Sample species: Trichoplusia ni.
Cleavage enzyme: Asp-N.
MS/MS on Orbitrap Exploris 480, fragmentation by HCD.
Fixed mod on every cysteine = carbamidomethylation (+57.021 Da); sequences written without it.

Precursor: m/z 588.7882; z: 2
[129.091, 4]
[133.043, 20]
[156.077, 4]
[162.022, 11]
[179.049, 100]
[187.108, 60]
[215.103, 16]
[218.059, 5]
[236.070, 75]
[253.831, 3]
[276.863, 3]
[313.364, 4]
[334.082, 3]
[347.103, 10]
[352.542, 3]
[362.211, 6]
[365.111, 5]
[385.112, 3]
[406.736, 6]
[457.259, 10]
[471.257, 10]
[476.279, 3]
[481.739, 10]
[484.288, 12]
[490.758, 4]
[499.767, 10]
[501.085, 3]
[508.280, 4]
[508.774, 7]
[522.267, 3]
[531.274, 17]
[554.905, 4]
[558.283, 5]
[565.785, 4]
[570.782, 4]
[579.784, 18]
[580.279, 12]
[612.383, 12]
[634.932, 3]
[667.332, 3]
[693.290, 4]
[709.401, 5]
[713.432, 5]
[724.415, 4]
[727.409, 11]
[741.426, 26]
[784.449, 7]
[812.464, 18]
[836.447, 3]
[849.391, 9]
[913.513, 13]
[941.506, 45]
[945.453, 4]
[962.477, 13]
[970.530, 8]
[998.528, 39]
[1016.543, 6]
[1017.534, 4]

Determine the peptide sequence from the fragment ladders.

Precursor neutral mass is 1175.562 Da (m/z 588.7882, charge state 2+).

y ions read from the C-terminal end; the starting point is water plus a proton (19.018):
y1 179.049: +160.031 = C(+57.02)
y2 236.070: +57.021 = G
y3 365.111: +129.041 = E
y? 693.290: +328.179 = unidentified residues
y? 849.391: +156.101 = R
y? 962.477: +113.086 = L/I
MH+ minus the last y ion: 214.09 = a gap that could be D + V

With a proton (1.007) as the starting point, the b ladder from the N-terminus reads:
b2 215.103: +214.096 = a gap that could be D + V
b4 484.288: +269.185 = a gap that could be L/I + R
b5 612.383: +128.095 = K
b6 741.426: +129.043 = E
b7 812.464: +71.038 = A
b8 941.506: +129.042 = E
b9 998.528: +57.022 = G
From the final b ion to the whole peptide (MH+ minus water): 160.03 = C(+57.02)

Result: <214.096>LRKEAEGC, incomplete where a mass is shown. Leu and Ile weigh the same, so both are written L.

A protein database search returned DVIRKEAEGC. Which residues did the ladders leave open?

Gap 214.096 -> DV (214.095)
Total: 1175.560 Da calculated, 1175.562 Da from the precursor.

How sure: very high, 99%
Assignments: imm. C(cam) at 133.043 | y1 at 179.049 | a2 at 187.108 | b2 at 215.103 | y2-18 at 218.059 | y2 at 236.070 | y3-18 at 347.103 | b6-18(2+) at 362.211 | y3 at 365.111 | b7(2+) at 406.736 | b8(2+) at 471.257 | y8(2+) at 481.739 | b4 at 484.288 | b9-18(2+) at 490.758 | b9(2+) at 499.767 | y9-18(2+) at 522.267 | y9(2+) at 531.274 | p-18(2+) at 579.784 | p-17(2+) at 580.279 | b5 at 612.383 | y6 at 693.290 | a6 at 713.432 | b6 at 741.426 | b7 at 812.464 | y7 at 849.391 | a8 at 913.513 | b8 at 941.506 | y8-17 at 945.453 | y8 at 962.477 | a9 at 970.530 | b9 at 998.528